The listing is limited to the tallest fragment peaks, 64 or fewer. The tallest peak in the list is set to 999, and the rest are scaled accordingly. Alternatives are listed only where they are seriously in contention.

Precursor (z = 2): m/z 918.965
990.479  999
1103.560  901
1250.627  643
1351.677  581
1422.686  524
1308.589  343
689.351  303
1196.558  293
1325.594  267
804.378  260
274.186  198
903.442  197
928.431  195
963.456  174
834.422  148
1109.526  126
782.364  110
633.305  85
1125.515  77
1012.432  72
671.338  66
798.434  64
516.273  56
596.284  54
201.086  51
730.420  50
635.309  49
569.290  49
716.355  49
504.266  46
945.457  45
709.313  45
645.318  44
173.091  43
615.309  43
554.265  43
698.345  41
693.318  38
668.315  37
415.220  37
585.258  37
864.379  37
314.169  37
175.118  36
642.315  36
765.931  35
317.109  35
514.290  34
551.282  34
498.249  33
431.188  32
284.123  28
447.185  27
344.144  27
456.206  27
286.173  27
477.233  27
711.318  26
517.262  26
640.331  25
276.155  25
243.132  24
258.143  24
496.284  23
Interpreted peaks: 175.118 y1 +R; 274.186 y2 +V; 689.351 y7; 804.378 y8 +D; 903.442 y9 +V; 990.479 y10 +S; 1103.560 y11 +I; 1250.627 y12 +F; 1351.677 y13 +T; 173.091 b2 +TA; 286.173 b3 +I; 415.220 b4 +E; 671.338 y7-18; 569.290 b6-18; 716.355 b7-18; 201.086 internal EA; 243.132 internal IE; 314.169 internal AIE
Peptide: TAIEATFISVDATGADVR, very strong
Explained intensity: 55%
Bonds covered: 12 of 17
Source protein: CREG-like beta-barrel domain-containing protein (PPAR00522_LOCUS5448, A0A7S0YCM5)
Location: 308-325
Order taken from the database: T1-A2, A12-D16

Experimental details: Sample organism: Polytomella sp. SAG 198.80. Conditions of this sample: strain: SAG 198.80; material: cells; medium: HAP medium with acetate (1 gC/L); time: exponential growth phase. Proteolytic enzyme: trypsin. The data come from Q Exactive HF.